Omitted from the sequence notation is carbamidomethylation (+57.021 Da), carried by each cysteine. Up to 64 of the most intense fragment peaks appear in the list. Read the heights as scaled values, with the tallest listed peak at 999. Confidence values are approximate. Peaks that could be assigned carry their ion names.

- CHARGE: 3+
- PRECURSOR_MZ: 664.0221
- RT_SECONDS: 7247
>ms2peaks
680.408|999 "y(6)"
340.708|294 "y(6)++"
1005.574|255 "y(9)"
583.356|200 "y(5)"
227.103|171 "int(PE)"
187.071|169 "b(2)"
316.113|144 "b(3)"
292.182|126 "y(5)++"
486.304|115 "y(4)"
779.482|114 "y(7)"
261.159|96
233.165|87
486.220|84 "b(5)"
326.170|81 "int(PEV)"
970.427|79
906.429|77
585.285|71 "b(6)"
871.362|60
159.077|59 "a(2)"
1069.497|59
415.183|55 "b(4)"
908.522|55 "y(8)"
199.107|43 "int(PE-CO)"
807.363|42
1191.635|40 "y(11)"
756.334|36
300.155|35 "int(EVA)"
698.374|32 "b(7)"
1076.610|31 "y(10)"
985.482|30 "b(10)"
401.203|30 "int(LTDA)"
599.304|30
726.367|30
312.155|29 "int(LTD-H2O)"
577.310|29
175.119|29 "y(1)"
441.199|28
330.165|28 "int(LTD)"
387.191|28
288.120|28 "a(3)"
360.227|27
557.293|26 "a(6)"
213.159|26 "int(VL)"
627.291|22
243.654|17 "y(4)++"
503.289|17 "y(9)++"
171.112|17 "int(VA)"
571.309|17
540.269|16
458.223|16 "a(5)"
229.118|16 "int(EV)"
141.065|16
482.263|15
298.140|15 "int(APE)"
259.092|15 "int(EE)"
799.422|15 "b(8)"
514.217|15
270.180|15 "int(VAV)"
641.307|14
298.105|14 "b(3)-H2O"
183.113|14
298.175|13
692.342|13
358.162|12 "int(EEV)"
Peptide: GEEVAVLTDAPEVPPPITR
ID confidence: 99%
PTMs: none
Calculated mass: 1989.0419 Da
Error: +1.3 ppm
Cleavages seen: 15 of 18
Order not shown by the fragments: G1-E2, P16-T18

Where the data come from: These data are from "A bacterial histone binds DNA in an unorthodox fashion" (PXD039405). Conditions of this sample: organism: Bdellovibrio bacteriovorus; material: cells; extract: whole cell extract; method: Q Exactive, HCD, 120 min gradient. Proteins were digested with trypsin. Fragmentation type: HCD.